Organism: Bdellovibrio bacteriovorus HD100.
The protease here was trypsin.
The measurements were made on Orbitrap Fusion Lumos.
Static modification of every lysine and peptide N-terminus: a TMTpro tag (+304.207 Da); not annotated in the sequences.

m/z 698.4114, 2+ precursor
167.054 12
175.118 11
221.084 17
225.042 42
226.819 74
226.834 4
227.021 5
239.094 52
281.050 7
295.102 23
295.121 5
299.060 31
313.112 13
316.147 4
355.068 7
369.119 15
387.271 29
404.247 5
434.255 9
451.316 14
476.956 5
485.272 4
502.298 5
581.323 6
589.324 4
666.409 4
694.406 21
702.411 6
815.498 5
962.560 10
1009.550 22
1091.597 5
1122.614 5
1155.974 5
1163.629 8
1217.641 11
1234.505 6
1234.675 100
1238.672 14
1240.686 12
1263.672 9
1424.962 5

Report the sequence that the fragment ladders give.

Precursor neutral mass is 1394.808 Da (m/z 698.4114, charge state 2+).

From the C-terminus, the y series, with water plus one proton (19.018) as its origin:
y1 175.118: +156.100 = R
y3 387.271: +212.153 = a gap that could be L/I + V
y4 502.298: +115.027 = D
y5 589.324: +87.026 = S
y6 702.411: +113.087 = L/I
y7 815.498: +113.087 = L/I
y8 962.560: +147.062 = F
Delta mass, final y ion to intact peptide (MH+): 433.26 = E with the terminal +304.21

b ladder (N-terminus first), start = proton (1.007):
b1 434.255: +433.248 = E with the terminal +304.21
b2 581.323: +147.068 = F
b3 694.406: +113.083 = L/I
b 1009.550: +315.144 = a gap, not read here
Taking water and the last b ion from MH+ leaves 368.25 = a gap, not read here

These steps get as far as EFLLSD[212.153]R, leaving the gaps open. L = Leu or Ile.

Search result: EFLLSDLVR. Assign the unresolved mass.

212.153 = LV (calculated 212.152)
Calculated mass 1394.809 Da; observed 1394.808 Da.

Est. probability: 99%
Annotation: 175.118 y1, 387.271 y3, 502.298 y4, 589.324 y5, 702.411 y6, 815.498 y7, 962.560 y8, 434.255 b1, 581.323 b2, 694.406 b3, 1009.550 b6, 485.272 y4-NH3, 666.409 a3, 316.147 internal-LSD